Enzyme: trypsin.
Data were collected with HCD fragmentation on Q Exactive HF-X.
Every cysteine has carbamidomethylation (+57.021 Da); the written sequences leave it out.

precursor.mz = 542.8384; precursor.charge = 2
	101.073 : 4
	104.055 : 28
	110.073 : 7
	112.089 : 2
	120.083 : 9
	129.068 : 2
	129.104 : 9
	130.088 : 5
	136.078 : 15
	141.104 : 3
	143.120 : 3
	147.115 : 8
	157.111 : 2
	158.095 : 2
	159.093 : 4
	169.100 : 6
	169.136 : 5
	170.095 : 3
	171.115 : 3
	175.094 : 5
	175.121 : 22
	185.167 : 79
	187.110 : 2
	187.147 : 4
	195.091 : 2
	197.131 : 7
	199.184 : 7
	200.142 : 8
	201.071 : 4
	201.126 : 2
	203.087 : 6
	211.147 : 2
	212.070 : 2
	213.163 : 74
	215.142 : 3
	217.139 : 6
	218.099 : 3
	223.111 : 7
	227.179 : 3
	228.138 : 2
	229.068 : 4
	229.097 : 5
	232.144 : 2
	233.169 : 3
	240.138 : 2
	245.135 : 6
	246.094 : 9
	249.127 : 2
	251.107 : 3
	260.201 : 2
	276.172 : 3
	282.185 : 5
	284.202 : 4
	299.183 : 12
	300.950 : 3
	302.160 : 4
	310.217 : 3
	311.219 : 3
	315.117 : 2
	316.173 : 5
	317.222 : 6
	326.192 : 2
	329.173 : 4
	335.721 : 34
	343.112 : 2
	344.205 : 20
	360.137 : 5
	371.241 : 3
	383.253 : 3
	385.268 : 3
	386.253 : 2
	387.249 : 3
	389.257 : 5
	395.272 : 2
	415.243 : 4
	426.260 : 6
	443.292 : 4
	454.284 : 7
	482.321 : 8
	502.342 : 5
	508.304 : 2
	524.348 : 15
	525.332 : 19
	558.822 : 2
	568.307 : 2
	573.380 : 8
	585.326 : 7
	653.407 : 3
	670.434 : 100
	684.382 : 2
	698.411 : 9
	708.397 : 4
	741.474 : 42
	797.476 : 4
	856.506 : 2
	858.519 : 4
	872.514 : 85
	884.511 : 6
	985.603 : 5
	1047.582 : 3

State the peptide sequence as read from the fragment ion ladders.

The 2+ precursor ion, m/z 542.8384, has neutral mass 1083.662 Da.

y ladder, starting at 19.018 for water plus a proton, read from the C-terminus:
y1 175.121: +156.103 = R
y2 276.172: +101.051 = T
y3 389.257: +113.085 = L/I
y4 502.342: +113.085 = L/I
y5 573.380: +71.038 = A
y6 670.434: +97.054 = P
y7 741.474: +71.040 = A
y8 872.514: +131.040 = M
y9 985.603: +113.089 = L/I
Between the last y ion and the whole peptide (MH+): 99.07 = V

The b ions, taken from the N-terminus, build up from a proton (1.007):
b2 213.163: +212.156 = maybe L/I + V; order not shown
b3 344.205: +131.042 = M
b4 415.243: +71.038 = A

The peptide in the match is VLMAPAIITR, at 1083.647 Da by calculation. Caveat: nothing in these steps tells L from I.

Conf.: 0.99
Peak annotations: imm. M 104.055 | imm. R-NH3 112.089 | AP-CO internal 141.104 | y(1)-H2O 157.111 | y(1)-NH3 158.095 | AP internal 169.100 | MA-CO internal 175.094 | y(1) 175.121 | a(2) 185.167 | IT-CO internal 187.147 | IT-H2O internal 197.131 | II-CO internal 199.184 | MA internal 203.087 | b(2) 213.163 | IT internal 215.142 | LM-CO internal 217.139 | II internal 227.179 | APA internal 240.138 | LM internal 245.135 | y(2) 276.172 | PAI internal 282.185 | LMA internal 316.173 | b(3)-H2O 326.192 | y(6) 2+ 335.721 | b(3) 344.205 | y(7) 2+ 371.241 | a(4) 387.249 | y(3) 389.257 | PAII internal 395.272 | b(4) 415.243 | y(4) 502.342 | y(5) 573.380 | y(6)-NH3 653.407 | y(6) 670.434 | y(7) 741.474 | y(8) 872.514 | y(9) 985.603